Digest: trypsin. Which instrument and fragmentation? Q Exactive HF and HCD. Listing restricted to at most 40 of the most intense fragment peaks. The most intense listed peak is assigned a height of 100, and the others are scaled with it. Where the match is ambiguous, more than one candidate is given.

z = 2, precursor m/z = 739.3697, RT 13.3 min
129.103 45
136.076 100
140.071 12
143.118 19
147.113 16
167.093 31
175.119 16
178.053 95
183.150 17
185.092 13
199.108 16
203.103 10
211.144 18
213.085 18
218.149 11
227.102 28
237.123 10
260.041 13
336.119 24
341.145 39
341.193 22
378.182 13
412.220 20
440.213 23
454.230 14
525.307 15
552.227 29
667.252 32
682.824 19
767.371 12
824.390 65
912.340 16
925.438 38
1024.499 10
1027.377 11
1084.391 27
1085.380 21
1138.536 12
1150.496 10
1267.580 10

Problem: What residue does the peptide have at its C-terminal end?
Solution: That is lysine (K).

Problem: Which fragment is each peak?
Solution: y1-H2O = 129.103; y1 = 147.113; a2 = 183.150; b2 = 211.144; int(PEN) = 341.145; y2 = 341.193; int(NVTP) = 412.220; int(PENV) = 440.213; b4 = 454.230; y11++ = 682.824; y6 = 824.390; y7 = 925.438; y8 = 1024.499; y10 = 1267.580

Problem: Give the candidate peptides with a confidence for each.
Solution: {"LPENVTPEEQH(cam)K": "fairly confident, 90%"}

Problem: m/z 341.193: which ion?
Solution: m/z 341.193 is assigned as y2, that is, the last 2 residues (HK), charge 1+.